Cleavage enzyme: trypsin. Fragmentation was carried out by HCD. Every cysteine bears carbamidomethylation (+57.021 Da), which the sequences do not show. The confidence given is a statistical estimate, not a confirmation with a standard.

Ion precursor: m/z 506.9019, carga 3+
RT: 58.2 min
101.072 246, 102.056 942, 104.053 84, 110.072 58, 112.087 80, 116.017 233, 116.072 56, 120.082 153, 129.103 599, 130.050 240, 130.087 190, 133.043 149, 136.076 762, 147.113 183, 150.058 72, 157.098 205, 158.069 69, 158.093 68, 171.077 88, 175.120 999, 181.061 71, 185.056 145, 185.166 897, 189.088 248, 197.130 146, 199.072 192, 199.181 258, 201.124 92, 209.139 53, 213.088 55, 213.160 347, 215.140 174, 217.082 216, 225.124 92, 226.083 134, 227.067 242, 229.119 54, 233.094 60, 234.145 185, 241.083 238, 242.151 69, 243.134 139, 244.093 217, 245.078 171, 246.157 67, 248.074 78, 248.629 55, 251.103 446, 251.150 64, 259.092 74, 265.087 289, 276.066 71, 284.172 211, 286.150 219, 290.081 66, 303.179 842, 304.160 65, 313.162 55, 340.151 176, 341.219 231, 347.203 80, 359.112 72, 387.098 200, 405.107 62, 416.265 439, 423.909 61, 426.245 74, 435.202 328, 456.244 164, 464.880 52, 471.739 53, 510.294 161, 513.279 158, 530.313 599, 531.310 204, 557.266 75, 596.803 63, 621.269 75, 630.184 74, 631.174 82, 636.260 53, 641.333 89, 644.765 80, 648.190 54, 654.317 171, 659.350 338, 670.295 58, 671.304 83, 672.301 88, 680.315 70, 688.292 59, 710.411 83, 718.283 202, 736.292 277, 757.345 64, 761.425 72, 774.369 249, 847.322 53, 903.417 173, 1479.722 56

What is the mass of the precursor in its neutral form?
M = (m/z − 1.00728) × 3 = 1517.684 Da.

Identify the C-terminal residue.
The residue is arginine (R).

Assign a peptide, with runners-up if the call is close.
VIQDCEDENIQR (0.99)

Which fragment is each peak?
m/z 101.072: imm(Q)
m/z 102.056: imm(E)
m/z 112.087: imm(R-17)
m/z 133.043: imm(C(cam))
m/z 158.093: y1-17
m/z 175.120: y1
m/z 185.166: a2
m/z 213.160: b2
m/z 286.150: y2-17
m/z 303.179: y2
m/z 341.219: b3
m/z 387.098: internal DCE-18
m/z 405.107: internal DCE
m/z 416.265: y3
m/z 456.244: b4
m/z 513.279: y4-17
m/z 530.313: y4
m/z 641.333: y5-18
m/z 644.765: y10-18(2+)
m/z 659.350: y5
m/z 757.345: y6-17
m/z 774.369: y6
m/z 903.417: y7

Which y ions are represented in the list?
y1, y2, y3, y4, y5, y6 and y7.

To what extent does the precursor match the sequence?
A theoretical m/z of 506.9000 puts the error at +3.8 ppm.

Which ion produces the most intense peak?
The ion y1 accounts for m/z 175.120: the last residue (R), charge 1+.